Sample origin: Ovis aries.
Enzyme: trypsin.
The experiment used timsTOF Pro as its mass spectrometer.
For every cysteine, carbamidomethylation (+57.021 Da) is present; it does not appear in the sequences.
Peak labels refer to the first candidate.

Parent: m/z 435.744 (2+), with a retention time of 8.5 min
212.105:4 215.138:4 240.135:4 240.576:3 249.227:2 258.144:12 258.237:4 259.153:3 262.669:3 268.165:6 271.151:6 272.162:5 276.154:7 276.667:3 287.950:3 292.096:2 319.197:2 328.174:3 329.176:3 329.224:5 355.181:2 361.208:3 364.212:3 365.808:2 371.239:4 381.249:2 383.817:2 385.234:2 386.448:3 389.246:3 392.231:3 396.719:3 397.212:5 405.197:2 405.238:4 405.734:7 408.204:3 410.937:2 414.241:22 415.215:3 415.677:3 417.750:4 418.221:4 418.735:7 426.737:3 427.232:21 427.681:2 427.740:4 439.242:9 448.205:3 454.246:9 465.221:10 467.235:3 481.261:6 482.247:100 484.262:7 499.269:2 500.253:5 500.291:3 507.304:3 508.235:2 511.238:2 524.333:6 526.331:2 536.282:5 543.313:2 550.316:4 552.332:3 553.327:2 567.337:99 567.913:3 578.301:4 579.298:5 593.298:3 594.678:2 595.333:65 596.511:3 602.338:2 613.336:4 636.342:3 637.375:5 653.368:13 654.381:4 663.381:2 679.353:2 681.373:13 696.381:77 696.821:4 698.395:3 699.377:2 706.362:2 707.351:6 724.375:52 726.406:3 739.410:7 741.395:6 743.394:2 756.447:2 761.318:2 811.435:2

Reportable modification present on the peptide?
Yes, namely carbamylation on the N-terminus.

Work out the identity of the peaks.
m/z 276.15: y2
m/z 389.25: y3
m/z 543.31: y5
m/z 272.16: y5++
m/z 756.45: y7
m/z 271.15: b2
m/z 328.17: b3
m/z 482.25: b5
m/z 595.33: b6
m/z 724.38: b7
m/z 258.14: y2-H2O
m/z 739.41: y7-NH3
m/z 408.20: b4-NH3
m/z 465.22: b5-NH3
m/z 578.30: b6-NH3
m/z 706.36: b7-H2O
m/z 707.35: b7-NH3
m/z 567.34: a6
m/z 696.38: a7
m/z 426.74: precursor-H2O++
m/z 427.23: precursor-NH3++
m/z 212.11: int. GPG
m/z 268.17: int. PGL
m/z 397.21: int. PGLE

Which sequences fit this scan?
(carb)-ARGPGLEK
Match confidence: 85%
Other candidates: anything else (prob. 15%)

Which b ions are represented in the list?
b2, b3, b5, b6 and b7.

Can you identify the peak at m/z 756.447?
mz=756.447; ion=y7; description=the last 7 residues (RGPGLEK), charge 1+

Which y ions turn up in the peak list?
y2, y3, y5 and y7.

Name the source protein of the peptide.
Filamin A (FLNA, A0AC11E040), residues 737 to 744; the same sequence is also encoded elsewhere (other genes: 1).